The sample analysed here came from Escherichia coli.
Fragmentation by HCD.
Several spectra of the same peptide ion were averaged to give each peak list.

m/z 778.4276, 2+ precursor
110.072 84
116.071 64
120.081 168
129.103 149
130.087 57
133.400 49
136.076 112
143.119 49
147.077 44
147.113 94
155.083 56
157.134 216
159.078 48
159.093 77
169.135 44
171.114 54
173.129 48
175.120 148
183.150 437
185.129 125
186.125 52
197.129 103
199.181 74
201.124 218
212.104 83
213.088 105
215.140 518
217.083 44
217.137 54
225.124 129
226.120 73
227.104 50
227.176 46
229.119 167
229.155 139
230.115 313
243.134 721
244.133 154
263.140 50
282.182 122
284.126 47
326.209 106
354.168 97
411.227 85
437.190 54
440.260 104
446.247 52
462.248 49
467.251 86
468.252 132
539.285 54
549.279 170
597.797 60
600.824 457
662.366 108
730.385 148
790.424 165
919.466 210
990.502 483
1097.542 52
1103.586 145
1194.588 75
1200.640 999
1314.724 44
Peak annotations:
| m/z | ion |
|---|---|
| 175.120 | y1 |
| 462.248 | y3 |
| 549.279 | y4 |
| 662.366 | y5 |
| 790.424 | y6 |
| 919.466 | y7 |
| 990.502 | y8 |
| 1103.586 | y9 |
| 1200.640 | y10 |
| 600.824 | y10++ |
| 243.134 | b2 |
| 225.124 | b2-H2O |
| 215.140 | a2 |
| 157.134 | internal-LA-CO |
| 173.129 | internal-IS-CO |
| 185.129 | internal-LA |
| 199.181 | internal-LI-CO |
| 201.124 | internal-IS |
| 227.176 | internal-LI |
| 282.182 | internal-PLA |
| 411.227 | internal-PLAE |
| 539.285 | internal-PLAEQ |
| 159.093 | immonium W |
| 244.133 | b2 M+1 |
ID: ELIPLAEQISTWR (0.99)
Theoretical neutral mass: 1554.8406 Da
Bond coverage: 10 of 12
Order not fixed by the main ion series: E1-L2, T11-W12